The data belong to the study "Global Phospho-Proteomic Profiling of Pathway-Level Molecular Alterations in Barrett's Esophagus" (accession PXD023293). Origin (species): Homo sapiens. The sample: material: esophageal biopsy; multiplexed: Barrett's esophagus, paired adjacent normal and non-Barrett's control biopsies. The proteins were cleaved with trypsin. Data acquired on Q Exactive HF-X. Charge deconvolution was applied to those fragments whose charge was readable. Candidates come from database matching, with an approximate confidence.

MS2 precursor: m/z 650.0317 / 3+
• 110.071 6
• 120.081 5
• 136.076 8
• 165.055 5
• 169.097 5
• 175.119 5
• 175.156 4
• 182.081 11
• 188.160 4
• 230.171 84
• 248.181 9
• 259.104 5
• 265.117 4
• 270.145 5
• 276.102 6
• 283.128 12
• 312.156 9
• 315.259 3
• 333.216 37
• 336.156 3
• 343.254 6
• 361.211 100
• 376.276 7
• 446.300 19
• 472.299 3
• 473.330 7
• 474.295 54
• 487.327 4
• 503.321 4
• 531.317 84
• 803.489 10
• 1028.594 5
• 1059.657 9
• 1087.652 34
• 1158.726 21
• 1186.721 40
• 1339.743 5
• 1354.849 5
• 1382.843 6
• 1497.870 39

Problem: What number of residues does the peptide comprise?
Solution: It contains 14 residues.

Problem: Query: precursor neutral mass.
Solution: A neutral mass of 1947.073 Da follows from (m/z − 1.00728) × 3.

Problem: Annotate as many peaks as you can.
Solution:
y1 182.081
y2 283.128
b1 343.254
b2 472.299
b6 1087.652
b7 1186.721
b9 1382.843
b10 1497.870
y2-H2O 265.117
y3-H2O 336.156
a1 315.259
a6 1059.657
a7 1158.726
a9 1354.849
int. GSN 259.104
int. PAT 270.145
int. PVD 312.156
Y immonium 136.076
intact tag 230.171

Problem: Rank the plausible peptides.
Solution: [+229.1629]-IEGSNK[+229.1629]VPVDPATY 99%

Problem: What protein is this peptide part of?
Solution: Gelsolin (GSN, P06396), residues 452 to 465.